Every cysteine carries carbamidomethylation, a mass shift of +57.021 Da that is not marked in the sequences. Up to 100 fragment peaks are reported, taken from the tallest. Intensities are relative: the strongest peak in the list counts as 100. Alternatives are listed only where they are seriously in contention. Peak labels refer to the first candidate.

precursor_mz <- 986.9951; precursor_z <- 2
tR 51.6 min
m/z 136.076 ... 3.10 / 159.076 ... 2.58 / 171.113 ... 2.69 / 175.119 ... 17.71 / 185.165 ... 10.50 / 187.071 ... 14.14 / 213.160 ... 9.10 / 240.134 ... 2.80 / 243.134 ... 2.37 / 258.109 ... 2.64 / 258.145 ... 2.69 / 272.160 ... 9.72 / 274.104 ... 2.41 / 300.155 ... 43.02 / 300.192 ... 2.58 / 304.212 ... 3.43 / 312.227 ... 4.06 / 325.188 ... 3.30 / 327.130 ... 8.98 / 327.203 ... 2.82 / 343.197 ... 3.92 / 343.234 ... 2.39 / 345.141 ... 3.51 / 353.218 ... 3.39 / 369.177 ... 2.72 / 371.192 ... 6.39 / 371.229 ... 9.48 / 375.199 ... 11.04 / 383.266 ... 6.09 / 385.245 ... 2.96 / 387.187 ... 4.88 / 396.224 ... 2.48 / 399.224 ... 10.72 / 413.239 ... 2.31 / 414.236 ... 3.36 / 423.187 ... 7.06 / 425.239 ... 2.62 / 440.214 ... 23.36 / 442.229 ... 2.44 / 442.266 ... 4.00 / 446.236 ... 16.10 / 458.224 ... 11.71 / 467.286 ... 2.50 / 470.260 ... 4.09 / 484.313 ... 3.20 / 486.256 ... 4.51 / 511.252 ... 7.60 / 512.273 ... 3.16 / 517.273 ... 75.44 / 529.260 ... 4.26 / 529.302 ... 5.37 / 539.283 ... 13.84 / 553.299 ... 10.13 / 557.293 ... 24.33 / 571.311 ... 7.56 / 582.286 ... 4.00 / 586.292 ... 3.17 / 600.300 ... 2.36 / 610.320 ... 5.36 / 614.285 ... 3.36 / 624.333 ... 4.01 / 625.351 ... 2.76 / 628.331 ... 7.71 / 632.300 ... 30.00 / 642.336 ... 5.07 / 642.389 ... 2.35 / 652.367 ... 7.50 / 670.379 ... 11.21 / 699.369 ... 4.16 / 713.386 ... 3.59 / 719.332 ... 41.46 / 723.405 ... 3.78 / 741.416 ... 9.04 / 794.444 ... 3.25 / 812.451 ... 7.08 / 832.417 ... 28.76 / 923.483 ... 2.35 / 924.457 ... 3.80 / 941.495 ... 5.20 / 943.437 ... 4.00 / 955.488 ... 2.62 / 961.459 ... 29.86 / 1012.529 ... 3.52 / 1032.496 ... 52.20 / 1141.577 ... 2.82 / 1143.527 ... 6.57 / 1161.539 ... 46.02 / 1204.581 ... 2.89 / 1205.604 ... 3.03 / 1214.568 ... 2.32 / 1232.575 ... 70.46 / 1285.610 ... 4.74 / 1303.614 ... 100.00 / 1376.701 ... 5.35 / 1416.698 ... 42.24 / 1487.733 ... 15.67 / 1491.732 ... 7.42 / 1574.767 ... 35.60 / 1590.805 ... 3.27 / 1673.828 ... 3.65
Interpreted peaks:
m/z 175.119: y1 +R
m/z 375.199: y3 +AE
m/z 446.236: y4 +A
m/z 517.273: y5 +A
m/z 632.300: y6 +N[Deamidated]
m/z 719.332: y7 +S
m/z 832.417: y8 +L
m/z 961.459: y9 +E
m/z 1032.496: y10 +A
m/z 1161.539: y11 +E
m/z 1232.575: y12 +A
m/z 1303.614: y13 +A
m/z 1416.698: y14 +I
m/z 1487.733: y15 +A
m/z 1574.767: y16 +S
m/z 1673.828: y17 +V
m/z 187.071: b2 +GE
m/z 300.155: b3 +L
m/z 399.224: b4 +V
m/z 486.256: b5 +S
m/z 557.293: b6 +A
m/z 670.379: b7 +I
m/z 741.416: b8 +A
m/z 812.451: b9 +A
m/z 941.495: b10 +E
m/z 1012.529: b11 +A
m/z 1141.577: b12 +E
m/z 614.285: y6-H2O
m/z 1143.527: y11-H2O
m/z 1214.568: y12-H2O
m/z 1285.610: y13-H2O
m/z 539.283: b6-H2O
m/z 652.367: b7-H2O
m/z 723.405: b8-H2O
m/z 794.444: b9-H2O
m/z 923.483: b10-H2O
m/z 159.076: a2
m/z 272.160: a3
m/z 371.229: a4
m/z 529.302: a6
m/z 185.165: int(LV-CO)
m/z 213.160: int(LV)
m/z 240.134: int(VSA-H2O)
m/z 243.134: int(EL)
m/z 258.109: int(N[Deamidated]AA)
m/z 258.145: int(VSA)
m/z 274.104: int(SN[Deamidated]A)
m/z 300.192: int(LVS)
m/z 327.203: int(AIAA)
m/z 343.197: int(SAIA)
m/z 345.141: int(SN[Deamidated]AA)
m/z 387.187: int(LSN[Deamidated]A)
Proposed peptide: GELVSAIAAEAELSN[Deamidated]AAAER (very strong, 99%)
Mass error: +0.4 ppm
Intensity explained: 79%
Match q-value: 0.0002
Protein: DNA-binding protein HU family (hupB3, Q0K1U9)
Position in protein: 4-23
Taxon: Cupriavidus necator
Order not fixed by the main ion series: G1-E2, A18-E19

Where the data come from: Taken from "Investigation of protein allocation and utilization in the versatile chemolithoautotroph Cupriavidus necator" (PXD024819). Taxon: Cupriavidus necator H16. Sample conditions: strain: H16 (DSM 428); genome: GCA_000009285.2; material: whole cells; setting: chemostat steady state; medium: minimal medium, ammonium limitation (fructose carbon source); dilution rate: 0.25 per hour. The proteins were cleaved with trypsin. Mass spectrometer: Q Exactive HF. Fragmentation method: HCD.